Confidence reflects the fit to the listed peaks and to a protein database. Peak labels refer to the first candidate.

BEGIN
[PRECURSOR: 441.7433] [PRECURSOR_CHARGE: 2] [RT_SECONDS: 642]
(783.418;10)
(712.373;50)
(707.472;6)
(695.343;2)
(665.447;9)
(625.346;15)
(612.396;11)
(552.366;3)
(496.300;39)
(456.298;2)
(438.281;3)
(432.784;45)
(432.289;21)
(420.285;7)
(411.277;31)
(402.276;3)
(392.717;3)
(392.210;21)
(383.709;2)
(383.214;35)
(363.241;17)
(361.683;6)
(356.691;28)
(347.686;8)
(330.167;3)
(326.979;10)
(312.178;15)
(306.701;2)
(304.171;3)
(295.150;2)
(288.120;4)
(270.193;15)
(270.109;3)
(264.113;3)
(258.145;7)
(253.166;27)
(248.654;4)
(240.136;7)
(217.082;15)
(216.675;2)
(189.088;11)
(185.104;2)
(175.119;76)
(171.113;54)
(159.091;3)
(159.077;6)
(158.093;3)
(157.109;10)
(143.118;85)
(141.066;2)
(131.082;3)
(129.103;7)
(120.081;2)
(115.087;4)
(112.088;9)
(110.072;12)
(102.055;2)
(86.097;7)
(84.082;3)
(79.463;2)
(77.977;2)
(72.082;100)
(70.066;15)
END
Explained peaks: 175.119 is y1 +R, 312.178 is y2 +H, 383.214 is y3 +A, 496.300 is y4 +L, 248.654 is y4++, 625.346 is y5 +E, 712.373 is y6 +S, 356.691 is y6++, 783.418 is y7 +A, 392.210 is y7++, 171.113 is b2 +VA, 258.145 is b3 +S, 157.109 is y1-H2O, 158.093 is y1-NH3, 295.150 is y2-NH3, 304.171 is y5-H2O++, 695.343 is y6-NH3, 347.686 is y6-H2O++, 240.136 is b3-H2O, 143.118 is a2, 131.082 is internal AS-CO, 141.066 is internal AS-H2O, 159.077 is internal AS, 189.088 is internal SE-CO, 217.082 is internal SE, 270.109 is internal ASE-H2O, 288.120 is internal ASE, 330.167 is internal SEL, 72.082 is Imm-V, 86.097 is Imm-L/I, 102.055 is Imm-E, 110.072 is Imm-H, 112.088 is Imm-R-NH3
Ranked matches:
1. VASELAHR, 99%
Modifications: none; Formula: C37H63N13O12; Calculated monoisotopic mass: 881.4719 Da; Mass error: +0.2 ppm; Explained intensity: 71%; Backbone bonds with an ion: 7 of 7; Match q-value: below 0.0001; Neutral mass: 881.472 Da

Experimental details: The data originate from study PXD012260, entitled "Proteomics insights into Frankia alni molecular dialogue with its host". The sample originates from Frankia alni ACN14a. The sample: strain: ACN14a. Digested with trypsin. Tandem mass spectra were obtained on Q Exactive.